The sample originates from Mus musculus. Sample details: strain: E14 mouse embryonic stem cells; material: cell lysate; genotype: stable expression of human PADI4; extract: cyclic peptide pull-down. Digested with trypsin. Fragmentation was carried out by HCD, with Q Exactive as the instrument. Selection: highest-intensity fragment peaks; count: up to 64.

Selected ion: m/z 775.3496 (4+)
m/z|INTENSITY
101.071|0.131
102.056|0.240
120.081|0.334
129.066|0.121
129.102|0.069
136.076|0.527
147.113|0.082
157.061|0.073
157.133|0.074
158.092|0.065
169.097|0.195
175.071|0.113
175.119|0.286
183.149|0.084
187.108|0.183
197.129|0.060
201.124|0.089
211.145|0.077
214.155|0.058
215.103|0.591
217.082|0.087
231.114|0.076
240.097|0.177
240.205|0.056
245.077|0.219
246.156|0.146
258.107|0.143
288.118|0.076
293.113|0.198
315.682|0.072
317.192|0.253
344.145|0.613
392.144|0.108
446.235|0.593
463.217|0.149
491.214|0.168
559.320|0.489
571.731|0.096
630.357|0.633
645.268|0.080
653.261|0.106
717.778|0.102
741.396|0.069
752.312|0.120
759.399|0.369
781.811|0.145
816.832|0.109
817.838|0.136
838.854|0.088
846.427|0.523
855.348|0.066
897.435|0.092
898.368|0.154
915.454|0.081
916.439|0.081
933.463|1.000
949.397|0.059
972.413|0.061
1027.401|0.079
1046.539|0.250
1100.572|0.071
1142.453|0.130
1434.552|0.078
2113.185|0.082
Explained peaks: y1 = 175.119 | y2 = 246.156 | y3 = 317.192 | y4 = 446.235 | y5 = 559.320 | y6 = 630.357 | y6²⁺ = 315.682 | y7 = 759.399 | y8 = 846.427 | y9 = 933.463 | y10 = 1046.539 | b2 = 215.103 | b3 = 344.145 | b4 = 491.214 | b13²⁺ = 752.312 | b14²⁺ = 816.832 | b15²⁺ = 898.368 | y1-NH3 = 158.092 | y9-H2O = 915.454 | y9-NH3 = 916.439 | a2 = 187.108 | a4 = 463.217 | SS-H2O internal = 157.061 | SS internal = 175.071 | PL-CO internal = 183.149 | LS internal = 201.124 | PL internal = 211.145 | SE internal = 217.082 | EQ-H2O internal = 240.097 | DE internal = 245.077 | EQ internal = 258.107 | SEA internal = 288.118 | EY internal = 293.113 | DEF internal = 392.144 | imm Q = 101.071 | imm E = 102.056 | imm F = 120.081 | imm Y = 136.076
Proposed peptide: VDEFPLC[Carbamidomethyl]GHM[Oxidation]VSDEYEQLSSEALEAAR (confidence 99%)
Modified residues: carbamidomethylation on C7 and oxidation on M10
Error: +1.6 ppm
Share of listed intensity explained: 80%
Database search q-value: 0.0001
Residues the ladder does not order: V1-D2, P5-D13, E16-Q17